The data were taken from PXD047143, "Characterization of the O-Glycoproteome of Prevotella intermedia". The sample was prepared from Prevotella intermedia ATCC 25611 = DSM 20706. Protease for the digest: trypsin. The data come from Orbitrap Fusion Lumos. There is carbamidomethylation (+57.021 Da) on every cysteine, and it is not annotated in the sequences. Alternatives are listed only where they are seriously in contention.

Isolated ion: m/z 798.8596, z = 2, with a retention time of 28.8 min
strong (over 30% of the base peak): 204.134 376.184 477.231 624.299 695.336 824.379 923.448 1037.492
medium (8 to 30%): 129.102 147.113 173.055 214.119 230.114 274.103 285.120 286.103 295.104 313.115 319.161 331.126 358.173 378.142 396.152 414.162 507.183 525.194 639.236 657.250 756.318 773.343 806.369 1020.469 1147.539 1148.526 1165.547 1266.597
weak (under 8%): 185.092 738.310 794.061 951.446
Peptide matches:
1. GDGTTQNVEAFTGN(deam)GK	99%
Mods: deamidation on N14 | Formula: C65H101N19O28 | Backbone bonds with an ion: 13 of 15 | Measured neutral mass: 1595.705 Da
Peak assignments: y1-H2O at 129.10 | y1 at 147.11 | b2 at 173.06 | y2 at 204.13 | int(NV) at 214.12 | int(TQ) at 230.11 | int(DGT) at 274.10 | b4-H2O at 313.12 | y3 at 319.16 | b4 at 331.13 | y4-H2O at 358.17 | y4 at 376.18 | b5-H2O at 414.16 | y5 at 477.23 | y6 at 624.30 | b7-NH3 at 657.25 | y7 at 695.34 | b8-NH3 at 756.32 | b8 at 773.34 | y8-H2O at 806.37 | y8 at 824.38 | y9 at 923.45 | y10-NH3 at 1020.47 | y10 at 1037.49 | y11-H2O at 1147.54 | y11-NH3 at 1148.53 | y11 at 1165.55 | y12 at 1266.60